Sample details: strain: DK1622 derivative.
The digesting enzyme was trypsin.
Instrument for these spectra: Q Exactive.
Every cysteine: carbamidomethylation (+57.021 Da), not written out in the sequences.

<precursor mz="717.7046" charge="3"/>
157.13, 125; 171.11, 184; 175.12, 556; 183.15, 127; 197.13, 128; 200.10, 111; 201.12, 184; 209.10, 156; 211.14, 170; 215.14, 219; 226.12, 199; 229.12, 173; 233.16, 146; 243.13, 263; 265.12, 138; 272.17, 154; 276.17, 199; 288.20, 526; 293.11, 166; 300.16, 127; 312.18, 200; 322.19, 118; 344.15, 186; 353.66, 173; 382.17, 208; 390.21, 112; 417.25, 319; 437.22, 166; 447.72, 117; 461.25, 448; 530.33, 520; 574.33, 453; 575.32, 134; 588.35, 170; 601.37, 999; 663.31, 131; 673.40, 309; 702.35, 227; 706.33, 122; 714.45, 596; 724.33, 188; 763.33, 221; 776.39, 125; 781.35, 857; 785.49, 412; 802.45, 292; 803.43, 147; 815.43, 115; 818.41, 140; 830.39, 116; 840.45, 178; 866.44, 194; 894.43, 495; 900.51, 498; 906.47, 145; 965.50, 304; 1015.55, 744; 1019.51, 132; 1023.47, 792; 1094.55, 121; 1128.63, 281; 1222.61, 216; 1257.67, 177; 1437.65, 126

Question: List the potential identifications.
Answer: HAIDEGTGLELDDALALELR 0.99

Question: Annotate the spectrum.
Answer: internal-GL at 171.11 | y(1) at 175.12 | internal-ID-CO at 201.12 | b(2) at 209.10 | internal-LE-CO at 215.14 | internal-ID at 229.12 | internal-LE at 243.13 | y(2) at 288.20 | internal-AID at 300.16 | b(3) at 322.19 | internal-LDD at 344.15 | b(7)-H2O 2+ at 353.66 | b(8)-H2O 2+ at 382.17 | y(3) at 417.25 | b(4) at 437.22 | b(9) 2+ at 447.72 | y(4) at 530.33 | y(5) at 601.37 | y(6) at 714.45 | b(7) at 724.33 | b(8)-H2O at 763.33 | b(8) at 781.35 | y(7) at 785.49 | b(9) at 894.43 | y(8) at 900.51 | y(9) at 1015.55 | b(10) at 1023.47 | y(10) at 1128.63 | y(11) at 1257.67 | b(14) at 1437.65

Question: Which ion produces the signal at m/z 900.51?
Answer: Ion y(8) is the peak at m/z 900.51: the last 8 residues (DALALELR), charge 1+.

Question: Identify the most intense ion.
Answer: Ion y(5) is the peak at m/z 601.37: the last 5 residues (ALELR), charge 1+.

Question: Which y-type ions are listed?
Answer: y1, y2, y3, y4, y5, y6, y7, y8, y9, y10 and y11.

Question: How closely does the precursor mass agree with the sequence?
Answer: From the calculated m/z, 717.7025, an error of +3.0 ppm follows.